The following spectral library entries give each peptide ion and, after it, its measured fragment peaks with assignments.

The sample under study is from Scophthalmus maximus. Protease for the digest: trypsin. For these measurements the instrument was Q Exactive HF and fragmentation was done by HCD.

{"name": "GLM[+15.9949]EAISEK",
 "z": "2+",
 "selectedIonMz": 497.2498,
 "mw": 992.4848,
 "MZ": [648.321, 129.102, 143.118, 120.081, 474.227, 147.113, 231.113, 234.145, 175.119, 488.729, 110.071, 318.144, 130.087, 317.160, 750.397, 535.299, 823.388, 751.372, 533.292, 201.124, 136.076, 973.422, 173.129, 906.428, 676.348, 359.203, 171.113, 488.227, 476.275, 481.246, 363.189, 795.388, 379.210, 744.375, 673.334, 302.100, 487.737, 197.129, 221.129, 480.253, 646.337, 766.334, 347.229, 547.304, 203.119, 622.340, 759.383, 186.092, 243.135, 794.414, 215.139, 216.137, 198.089, 401.215, 743.373, 249.124, 131.118, 183.113, 412.199, 761.338, 630.314, 155.082, 176.107, 760.370],
 "rel": [100, 68, 49, 49, 43, 41, 40, 36, 35, 30, 26, 24, 22, 22, 21, 21, 18, 18, 18, 18, 17, 17, 16, 16, 14, 14, 14, 13, 13, 13, 13, 12, 12, 12, 11, 11, 11, 11, 10, 10, 10, 10, 10, 9, 9, 9, 9, 8, 8, 8, 8, 8, 8, 8, 8, 8, 8, 7, 7, 7, 7, 7, 7, 7],
 "label": ["", "y1-18", "a2", "", "", "y1", "", "", "", "precursor-17^2", "", "b3", "y1-17", "", "", "", "y7", "", "", "", "", "", "", "", "y6", "", "b2", "", "y4", "", "y3", "", "", "", "", "", "", "", "", "", "", "", "", "y5", "", "", "y7-64", "", "", "", "", "", "", "", "", "", "", "", "y7^2", "", "", "", "", ""]}
Estimated probability: 95%

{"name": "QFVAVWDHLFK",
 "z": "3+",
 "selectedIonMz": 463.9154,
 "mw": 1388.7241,
 "MZ": [845.427, 143.117, 120.081, 159.092, 458.244, 231.112, 428.227, 457.912, 659.352, 129.102, 171.112, 423.218, 508.268, 110.072, 472.755, 544.326, 358.177, 147.113, 414.707, 527.302, 130.086, 248.140, 469.238, 294.184, 944.498, 483.734, 429.214, 219.149, 1015.530, 699.323, 230.129, 423.725, 136.075, 357.195, 272.668, 483.234, 828.417, 258.123, 330.182, 539.776, 439.170, 552.256, 1016.548, 528.298, 827.421, 199.181, 407.268, 130.065, 798.382, 225.980, 251.150, 405.447, 651.318, 870.452, 204.807, 116.898, 316.116],
 "rel": [100, 87, 70, 59, 57, 57, 57, 54, 47, 45, 42, 37, 36, 33, 33, 29, 28, 26, 24, 24, 23, 22, 22, 22, 21, 21, 19, 18, 18, 18, 18, 18, 17, 16, 16, 16, 15, 14, 13, 13, 13, 12, 12, 12, 11, 11, 10, 10, 9, 9, 9, 8, 8, 8, 8, 8, 8],
 "label": ["y6", "internal-VA-28", "imm. F", "imm. W", "precursor-17^3", "", "b4-18", "precursor-18^3", "y5", "y1-18", "internal-VA", "y6^2", "y8^2", "imm. H", "y7^2", "y4", "b3-17", "y1", "y6-17^2", "b5-18", "y1-17", "a2", "", "y2", "y7", "b8-17^2", "b4-17", "", "y8", "", "", "", "", "b3-18", "y4^2", "b8-18^2", "b7-18", "b2-18", "y5^2", "b9-18^2", "internal-WDH", "internal-WDHL", "", "", "y6-18", "", "y3", "", "", "", "internal-HL", "", "", "", "", "", ""]}
Estimated probability: 99%